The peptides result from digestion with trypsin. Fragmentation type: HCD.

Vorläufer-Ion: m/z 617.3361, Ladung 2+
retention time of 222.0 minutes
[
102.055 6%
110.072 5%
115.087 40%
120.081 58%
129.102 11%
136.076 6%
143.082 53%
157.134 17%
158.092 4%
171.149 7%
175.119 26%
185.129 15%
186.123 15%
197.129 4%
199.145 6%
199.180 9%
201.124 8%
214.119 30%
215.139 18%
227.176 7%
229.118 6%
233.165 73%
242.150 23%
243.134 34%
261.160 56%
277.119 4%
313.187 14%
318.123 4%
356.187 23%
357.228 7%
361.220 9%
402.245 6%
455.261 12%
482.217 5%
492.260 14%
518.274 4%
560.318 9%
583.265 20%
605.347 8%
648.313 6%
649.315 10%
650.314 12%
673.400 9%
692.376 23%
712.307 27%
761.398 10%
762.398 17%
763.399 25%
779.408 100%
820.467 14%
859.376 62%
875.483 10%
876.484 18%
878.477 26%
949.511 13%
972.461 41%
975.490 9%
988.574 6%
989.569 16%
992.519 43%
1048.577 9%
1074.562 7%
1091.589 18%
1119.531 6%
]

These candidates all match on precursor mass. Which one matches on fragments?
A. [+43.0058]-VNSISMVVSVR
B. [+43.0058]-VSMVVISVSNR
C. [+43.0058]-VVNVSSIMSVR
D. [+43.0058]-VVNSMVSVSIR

It's C: [+43.0058]-VVNVSSIMSVR.

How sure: 99%
Labelled peaks: 175.119 (y1 +R), 361.220 (y3 +SV), 492.260 (y4 +M), 605.347 (y5 +I), 692.376 (y6 +S), 779.408 (y7 +S), 878.477 (y8 +V), 992.519 (y9 +N), 1091.589 (y10 +V), 143.082 (b1 +[+43.0058]-V), 242.150 (b2 +V), 455.261 (b4 +NV), 158.092 (y1-17), 761.398 (y7-18), 975.490 (y9-17), 1074.562 (y10-17), 115.087 (a1), 313.187 (internal VNV)